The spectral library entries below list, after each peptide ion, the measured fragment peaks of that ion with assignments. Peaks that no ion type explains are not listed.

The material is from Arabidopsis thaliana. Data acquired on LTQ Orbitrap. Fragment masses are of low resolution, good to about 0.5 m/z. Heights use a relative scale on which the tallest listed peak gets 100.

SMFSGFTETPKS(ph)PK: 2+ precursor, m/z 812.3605
[244.24, 2] y(2);[313.37, 5] y(3)-H3PO4;[411.21, 3] y(3);[636.38, 18] y(5);[637.55, 4] y(5) isotope;[657.41, 5] b(6)
[703.81, 18] y(12)++;[737.47, 14] y(6);[740.35, 3] b(7)-H2O;[763.71, 100] precursor-H3PO4++;[803.70, 15] precursor-H2O++;[967.51, 9] y(8)
[968.69, 5] y(8) isotope;[1114.65, 2] y(9);[1171.57, 6] y(10);[1172.66, 3] y(10) isotope;[1240.71, 2] y(11)-H2O;[1282.56, 6] b(12)-H3PO4
[1283.69, 6] b(12)-H3PO4 isotope
ID confidence: confident